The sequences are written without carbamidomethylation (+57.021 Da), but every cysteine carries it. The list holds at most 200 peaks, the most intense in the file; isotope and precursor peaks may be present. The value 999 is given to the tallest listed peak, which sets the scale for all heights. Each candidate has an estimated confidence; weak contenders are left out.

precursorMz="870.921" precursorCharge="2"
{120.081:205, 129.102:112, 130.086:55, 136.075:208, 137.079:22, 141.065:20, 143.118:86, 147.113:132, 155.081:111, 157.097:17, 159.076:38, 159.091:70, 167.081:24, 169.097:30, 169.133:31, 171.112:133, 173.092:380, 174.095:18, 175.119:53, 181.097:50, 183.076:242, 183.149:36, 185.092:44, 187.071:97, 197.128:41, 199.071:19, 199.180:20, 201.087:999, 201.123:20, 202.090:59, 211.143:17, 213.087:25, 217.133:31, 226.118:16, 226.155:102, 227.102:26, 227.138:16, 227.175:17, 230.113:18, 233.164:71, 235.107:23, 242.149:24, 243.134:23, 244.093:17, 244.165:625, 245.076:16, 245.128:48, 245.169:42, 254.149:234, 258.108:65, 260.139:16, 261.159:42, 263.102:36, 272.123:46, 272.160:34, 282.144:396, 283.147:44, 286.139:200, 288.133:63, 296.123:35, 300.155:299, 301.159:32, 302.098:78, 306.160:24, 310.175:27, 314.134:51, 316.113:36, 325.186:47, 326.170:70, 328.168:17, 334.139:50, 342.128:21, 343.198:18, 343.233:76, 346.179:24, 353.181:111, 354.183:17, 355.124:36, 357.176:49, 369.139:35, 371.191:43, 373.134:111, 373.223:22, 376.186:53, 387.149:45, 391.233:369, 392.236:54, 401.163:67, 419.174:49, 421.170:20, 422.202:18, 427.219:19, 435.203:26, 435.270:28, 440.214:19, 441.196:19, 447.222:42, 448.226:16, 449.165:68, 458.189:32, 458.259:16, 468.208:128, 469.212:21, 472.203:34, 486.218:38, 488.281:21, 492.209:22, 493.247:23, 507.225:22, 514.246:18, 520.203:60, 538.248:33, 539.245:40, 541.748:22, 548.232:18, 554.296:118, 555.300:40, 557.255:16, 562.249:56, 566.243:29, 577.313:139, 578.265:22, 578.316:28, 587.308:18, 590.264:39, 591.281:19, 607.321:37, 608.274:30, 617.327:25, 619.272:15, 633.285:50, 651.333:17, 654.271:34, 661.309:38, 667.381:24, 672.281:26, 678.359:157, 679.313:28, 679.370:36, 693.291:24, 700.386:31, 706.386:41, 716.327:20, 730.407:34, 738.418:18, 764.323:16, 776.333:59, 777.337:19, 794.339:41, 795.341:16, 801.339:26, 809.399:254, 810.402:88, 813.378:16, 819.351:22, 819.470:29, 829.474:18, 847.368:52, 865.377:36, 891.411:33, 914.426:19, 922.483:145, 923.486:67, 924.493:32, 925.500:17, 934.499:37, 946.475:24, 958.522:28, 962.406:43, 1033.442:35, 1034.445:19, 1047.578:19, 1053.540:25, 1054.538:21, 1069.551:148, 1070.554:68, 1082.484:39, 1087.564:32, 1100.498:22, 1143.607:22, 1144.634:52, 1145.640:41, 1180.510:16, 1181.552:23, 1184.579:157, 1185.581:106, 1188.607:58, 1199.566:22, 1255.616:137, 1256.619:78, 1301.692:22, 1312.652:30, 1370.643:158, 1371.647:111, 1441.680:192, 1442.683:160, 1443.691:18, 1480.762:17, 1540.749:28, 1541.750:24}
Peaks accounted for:
147.113  y_1+
244.165  y_2+
391.233  y_3+
577.313  y_4+
678.359  y_5+
809.399  y_6+
922.483  y_7+
1069.551  y_8+
1184.579  y_9+
1255.616  y_10+
1370.643  y_11+
1441.680  y_12+
1540.749  y_13+
201.087  b_2+
300.155  b_3+
371.191  b_4+
486.218  b_5+
557.255  b_6+
672.281  b_7+
819.351  b_8+
129.102  y_1-H2O+
130.086  y_1-NH3+
226.155  y_2-H2O+
227.138  y_2-NH3+
373.223  y_3-H2O+
183.076  b_2-H2O+
282.144  b_3-H2O+
353.181  b_4-H2O+
468.208  b_5-H2O+
539.245  b_6-H2O+
654.271  b_7-H2O+
801.339  b_8-H2O+
914.426  b_9-H2O+
173.092  a_2+
272.160  a_3+
343.198  a_4+
143.118  int(AV-CO)
159.076  int(AD-CO)
171.112  int(AV)
187.071  int(AD)
217.133  int(FP-CO)
233.164  int(FI-CO)
235.107  int(DF-CO)
242.149  int(AVA)
245.128  int(FP)
258.108  int(ADA)
260.139  int(TW-CO)
261.159  int(FI)
263.102  int(DF)
286.139  int(VAD)
288.133  int(TW)
302.098  int(DAD)
328.168  int(IMT-H2O)
334.139  int(ADF)
346.179  int(IMT)
357.176  int(AVAD)
373.134  int(ADAD)
376.186  int(DFI)
401.163  int(MTW-H2O)
419.174  int(MTW)
435.203  int(TWF)
447.222  int(ADFI)
449.165  int(DADF)
493.247  int(FIMT)
507.225  int(DFIM)
566.243  int(MTWF)
120.081  Imm-F
159.091  Imm-W
174.095  a_2+ M+1
202.090  b_2+ M+1
245.169  y_2+ M+1
283.147  b_3-H2O+ M+1
301.159  b_3+ M+1
354.183  b_4-H2O+ M+1
392.236  y_3+ M+1
448.226  int(ADFI) M+1
469.212  b_5-H2O+ M+1
578.316  y_4+ M+1
810.402  y_6+ M+1
923.486  y_7+ M+1
924.493  y_7+ M+2
925.500  y_7+ M+3
1070.554  y_8+ M+1
1185.581  y_9+ M+1
1256.619  y_10+ M+1
1371.647  y_11+ M+1
1442.683  y_12+ M+1
1443.691  y_12+ M+2
1541.750  y_13+ M+1
Interpretation: EAVADADFIMTWFPK [99%]
Mods: none
Formula: C82H117N17O23S
Calculated mass: 1739.8229 Da
Backbone bonds with an ion: 13 of 14
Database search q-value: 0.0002
Protein match: 5,10-methenyltetrahydromethanopterin hydrogenase (hmd, Q50758)
Position in protein: 133-147
Neutral mass: 1739.827 Da
Looks chimeric with: VVHGGEEFTGSVLITEEVIEALER (3+), giving y_1+ 175.119, y_4+ 488.281, y_5+ 617.327, y_6+ 730.407, y_7+ 829.474, y_8+ 958.522, y_9+ 1087.564, b_11+ 1100.498, y_10+ 1188.607, b_12+ 1199.566, y_11+ 1301.692, b_13+ 1312.652

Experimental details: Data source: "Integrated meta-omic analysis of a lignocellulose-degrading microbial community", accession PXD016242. Sample conditions: organism: SEM1b microbial consortium (Ruminiclostridium thermocellum, Coprothermobacter proteolyticus, Methanothermobacter thermautotrophicus and others); material: cells from culture; medium: spruce cellulose medium; time: 18 h. Digestion enzyme: trypsin. Setup: Q Exactive, HCD.